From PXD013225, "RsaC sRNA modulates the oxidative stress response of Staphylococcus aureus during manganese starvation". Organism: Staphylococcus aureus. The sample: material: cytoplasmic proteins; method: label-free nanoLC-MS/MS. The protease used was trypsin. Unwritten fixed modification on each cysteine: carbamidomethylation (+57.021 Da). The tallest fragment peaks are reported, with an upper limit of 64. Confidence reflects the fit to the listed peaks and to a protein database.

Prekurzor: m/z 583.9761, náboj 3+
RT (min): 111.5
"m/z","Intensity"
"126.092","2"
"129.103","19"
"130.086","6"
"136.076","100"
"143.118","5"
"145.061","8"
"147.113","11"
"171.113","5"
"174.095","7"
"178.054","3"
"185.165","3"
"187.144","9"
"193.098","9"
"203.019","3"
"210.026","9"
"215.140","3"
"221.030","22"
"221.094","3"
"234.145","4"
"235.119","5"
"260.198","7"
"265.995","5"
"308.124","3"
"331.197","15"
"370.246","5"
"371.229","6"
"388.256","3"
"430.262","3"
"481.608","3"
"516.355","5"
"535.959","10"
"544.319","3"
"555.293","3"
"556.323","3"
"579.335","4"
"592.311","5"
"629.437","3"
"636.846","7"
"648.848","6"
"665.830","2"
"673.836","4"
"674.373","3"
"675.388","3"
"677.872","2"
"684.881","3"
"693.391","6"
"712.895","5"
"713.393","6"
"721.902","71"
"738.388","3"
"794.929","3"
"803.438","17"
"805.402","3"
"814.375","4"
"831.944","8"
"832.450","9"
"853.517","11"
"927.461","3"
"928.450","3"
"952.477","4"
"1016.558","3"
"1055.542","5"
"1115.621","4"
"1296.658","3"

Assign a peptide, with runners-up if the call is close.
SGYGLDRENELKQLK 99%

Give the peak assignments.
y1-H2O+ = 129.10; y1-NH3+ = 130.09; immonium Y = 136.08; int GL-CO = 143.12; b2+ = 145.06; y1+ = 147.11; int GL = 171.11; int GY-CO = 193.10; int GY = 221.09; y2+ = 260.20; b3+ = 308.12; y3-H2O+ = 370.25; y3-NH3+ = 371.23; y3+ = 388.26; y4+ = 516.36; y13+++ = 535.96; y9++ = 579.34; y5+ = 629.44; y10++ = 636.85; y11-NH3++ = 684.88; y11++ = 693.39; y12-H2O++ = 712.90; y12-NH3++ = 713.39; y12++ = 721.90; y13-NH3++ = 794.93; y13++ = 803.44; y14++ = 831.94; y14++ isotope = 832.45